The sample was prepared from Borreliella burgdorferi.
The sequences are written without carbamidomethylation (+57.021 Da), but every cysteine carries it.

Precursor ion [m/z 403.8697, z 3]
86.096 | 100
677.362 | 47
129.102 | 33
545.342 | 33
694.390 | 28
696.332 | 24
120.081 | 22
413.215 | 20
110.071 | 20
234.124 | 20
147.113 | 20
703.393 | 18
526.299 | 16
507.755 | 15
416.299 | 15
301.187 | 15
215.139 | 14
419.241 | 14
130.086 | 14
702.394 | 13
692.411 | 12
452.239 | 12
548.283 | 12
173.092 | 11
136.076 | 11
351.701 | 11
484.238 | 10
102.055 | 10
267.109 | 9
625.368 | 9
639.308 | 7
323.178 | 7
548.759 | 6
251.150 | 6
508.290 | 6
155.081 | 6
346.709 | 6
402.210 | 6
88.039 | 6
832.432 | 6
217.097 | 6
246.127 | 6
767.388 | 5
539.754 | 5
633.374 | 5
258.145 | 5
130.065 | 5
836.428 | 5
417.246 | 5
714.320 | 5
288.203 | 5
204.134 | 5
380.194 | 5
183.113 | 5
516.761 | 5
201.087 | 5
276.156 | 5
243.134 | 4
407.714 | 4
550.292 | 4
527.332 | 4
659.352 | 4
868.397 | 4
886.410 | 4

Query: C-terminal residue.
K, that is, lysine.

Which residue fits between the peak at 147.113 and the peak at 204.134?
The residue matching the gap of 57.021 is glycine (G), residue mass 57.021.

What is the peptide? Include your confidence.
IEAEM[Oxidation]RYPGK (prob. 99%)

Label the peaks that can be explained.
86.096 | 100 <imm. L/I>
677.362 | 47 <n/a>
129.102 | 33 <y1-H2O>
545.342 | 33 <n/a>
694.390 | 28 <n/a>
696.332 | 24 <n/a>
120.081 | 22 <n/a>
413.215 | 20 <n/a>
110.071 | 20 <n/a>
234.124 | 20 <n/a>
147.113 | 20 <y1>
703.393 | 18 <y6-CH4SO>
526.299 | 16 <n/a>
507.755 | 15 <n/a>
416.299 | 15 <n/a>
301.187 | 15 <y3>
215.139 | 14 <a2>
419.241 | 14 <n/a>
130.086 | 14 <y1-NH3>
702.394 | 13 <n/a>
692.411 | 12 <n/a>
452.239 | 12 <y8-CH4SO++>
548.283 | 12 <n/a>
173.092 | 11 <n/a>
136.076 | 11 <imm. Y>
351.701 | 11 <n/a>
484.238 | 10 <y8++>
102.055 | 10 <imm. E>
267.109 | 9 <n/a>
625.368 | 9 <n/a>
639.308 | 7 <n/a>
323.178 | 7 <n/a>
548.759 | 6 <y9++>
251.150 | 6 <n/a>
508.290 | 6 <n/a>
155.081 | 6 <n/a>
346.709 | 6 <n/a>
402.210 | 6 <n/a>
88.039 | 6 <n/a>
832.432 | 6 <y7-CH4SO>
217.097 | 6 <n/a>
246.127 | 6 <n/a>
767.388 | 5 <y6>
539.754 | 5 <y9-H2O++>
633.374 | 5 <n/a>
258.145 | 5 <n/a>
130.065 | 5 <n/a>
836.428 | 5 <n/a>
417.246 | 5 <n/a>
714.320 | 5 <n/a>
288.203 | 5 <n/a>
204.134 | 5 <y2>
380.194 | 5 <n/a>
183.113 | 5 <n/a>
516.761 | 5 <y9-CH4SO++>
201.087 | 5 <n/a>
276.156 | 5 <n/a>
243.134 | 4 <b2>
407.714 | 4 <n/a>
550.292 | 4 <n/a>
527.332 | 4 <n/a>
659.352 | 4 <n/a>
868.397 | 4 <n/a>
886.410 | 4 <n/a>

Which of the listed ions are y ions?
y1, y2, y3, y6, y8 and y9.